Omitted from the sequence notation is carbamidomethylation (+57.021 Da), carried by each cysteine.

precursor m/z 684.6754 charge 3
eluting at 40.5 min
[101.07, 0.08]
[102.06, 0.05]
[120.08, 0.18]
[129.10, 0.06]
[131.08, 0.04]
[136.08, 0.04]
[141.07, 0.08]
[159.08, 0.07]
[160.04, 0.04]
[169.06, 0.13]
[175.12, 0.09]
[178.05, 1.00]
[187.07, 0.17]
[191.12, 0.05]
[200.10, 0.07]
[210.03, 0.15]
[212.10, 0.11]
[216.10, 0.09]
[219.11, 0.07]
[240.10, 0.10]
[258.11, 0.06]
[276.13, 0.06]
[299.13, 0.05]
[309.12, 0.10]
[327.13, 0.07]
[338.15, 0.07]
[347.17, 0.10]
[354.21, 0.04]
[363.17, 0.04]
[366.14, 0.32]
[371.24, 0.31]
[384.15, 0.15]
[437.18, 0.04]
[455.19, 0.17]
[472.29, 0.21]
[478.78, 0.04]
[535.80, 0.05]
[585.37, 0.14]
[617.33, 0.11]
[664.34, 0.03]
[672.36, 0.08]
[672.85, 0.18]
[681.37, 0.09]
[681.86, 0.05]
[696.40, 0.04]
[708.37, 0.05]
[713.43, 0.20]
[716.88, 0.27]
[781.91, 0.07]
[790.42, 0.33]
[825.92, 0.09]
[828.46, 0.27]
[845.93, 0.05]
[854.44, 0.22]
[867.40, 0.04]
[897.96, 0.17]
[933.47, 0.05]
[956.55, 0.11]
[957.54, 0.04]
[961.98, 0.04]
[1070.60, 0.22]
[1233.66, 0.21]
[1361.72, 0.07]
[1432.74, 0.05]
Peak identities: 175.12 -> y_1 | 371.24 -> y_3 | 472.29 -> y_4 | 585.37 -> y_5 | 713.43 -> y_6 | 828.46 -> y_7 | 956.55 -> y_8 | 478.78 -> y_8^2+ | 1070.60 -> y_9 | 535.80 -> y_9^2+ | 1233.66 -> y_10 | 617.33 -> y_10^2+ | 1361.72 -> y_11 | 681.37 -> y_11^2+ | 716.88 -> y_12^2+ | 790.42 -> y_13^2+ | 854.44 -> y_15^2+ | 897.96 -> y_16^2+ | 933.47 -> y_17^2+ | 961.98 -> y_18^2+ | 187.07 -> b_2 | 258.11 -> b_3 | 354.21 -> y_3-NH3 | 696.40 -> y_6-NH3 | 672.36 -> y_11-H2O^2+ | 672.85 -> y_11-NH3^2+ | 708.37 -> y_12-NH3^2+ | 781.91 -> y_13-NH3^2+ | 845.93 -> y_15-NH3^2+ | 169.06 -> b_2-H2O | 240.10 -> b_3-H2O | 327.13 -> b_4-H2O | 384.15 -> b_5-H2O | 455.19 -> b_6-H2O | 102.06 -> a_1 | 159.08 -> a_2 | 191.12 -> int. AF-CO | 200.10 -> int. AQ | 216.10 -> int. GAS | 219.11 -> int. AF | 276.13 -> int. GAF | 347.17 -> int. FAQ | 363.17 -> int. AQY | 101.07 -> Q immonium | 120.08 -> F immonium | 136.08 -> Y immonium
Putative IDs:
* EGASGAFAQYNKDQLTPVR, probability 99%
Precursor mass error: -1.4 ppm
Intensity explained: 70%
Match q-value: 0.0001
Stretches of unproven order: G5-A6, P17-V18

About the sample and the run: Digest: trypsin. The instrument was Q Exactive, and the fragmentation method was HCD.